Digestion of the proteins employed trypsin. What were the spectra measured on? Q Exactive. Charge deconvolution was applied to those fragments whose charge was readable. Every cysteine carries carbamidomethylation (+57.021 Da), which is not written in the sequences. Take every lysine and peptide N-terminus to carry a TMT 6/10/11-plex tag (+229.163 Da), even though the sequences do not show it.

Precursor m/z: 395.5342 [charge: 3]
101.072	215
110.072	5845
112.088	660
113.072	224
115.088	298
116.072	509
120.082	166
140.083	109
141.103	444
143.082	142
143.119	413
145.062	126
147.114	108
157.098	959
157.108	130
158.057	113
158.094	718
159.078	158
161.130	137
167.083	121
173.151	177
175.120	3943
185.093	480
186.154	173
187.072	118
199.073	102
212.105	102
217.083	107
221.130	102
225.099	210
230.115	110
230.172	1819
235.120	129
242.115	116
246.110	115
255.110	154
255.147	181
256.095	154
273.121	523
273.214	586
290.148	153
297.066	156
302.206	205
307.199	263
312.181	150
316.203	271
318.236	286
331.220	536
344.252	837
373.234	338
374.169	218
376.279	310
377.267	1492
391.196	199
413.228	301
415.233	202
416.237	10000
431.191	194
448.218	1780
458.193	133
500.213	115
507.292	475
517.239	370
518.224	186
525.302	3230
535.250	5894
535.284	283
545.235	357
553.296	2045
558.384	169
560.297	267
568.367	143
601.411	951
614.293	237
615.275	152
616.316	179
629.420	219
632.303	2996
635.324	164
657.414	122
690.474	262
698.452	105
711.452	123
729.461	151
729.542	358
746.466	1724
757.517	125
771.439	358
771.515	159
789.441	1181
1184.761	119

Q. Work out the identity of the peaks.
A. {"imm H": 110.072, "imm R-NH3": 112.088, "internal-SG": 145.062, "internal-PS-CO": 157.098, "y1-H2O": 157.108, "y1-NH3": 158.094, "internal-GT": 159.078, "internal-PS-H2O": 167.083, "y1": 175.120, "internal-PS": 185.093, "internal-TD-H2O": 199.073, "internal-TD": 217.083, "whole tag": 230.172, "internal-HP": 235.120, "internal-PSG": 242.115, "internal-SGT": 246.110, "y2-NH3": 273.121, "a1": 273.214, "y2": 290.148, "y3-NH3": 374.169, "y3": 391.196, "b2": 416.237, "y4-NH3": 431.191, "y4": 448.218, "internal-PSGTD": 458.193, "y5-H2O": 517.239, "y5-NH3": 518.224, "a3": 525.302, "y5": 535.250, "b3-H2O": 535.284, "b3": 553.296, "y6-H2O": 614.293, "y6-NH3": 615.275, "y6": 632.303}

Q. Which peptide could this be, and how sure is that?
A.
1. ADHPSGTDR: very high

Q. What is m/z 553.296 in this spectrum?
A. The ion b3 gives the peak at m/z 553.296; it corresponds to the first 3 residues (ADH), charge 1+.

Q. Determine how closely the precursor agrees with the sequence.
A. The calculated value is m/z 395.5334, and the resulting error is +2.0 ppm.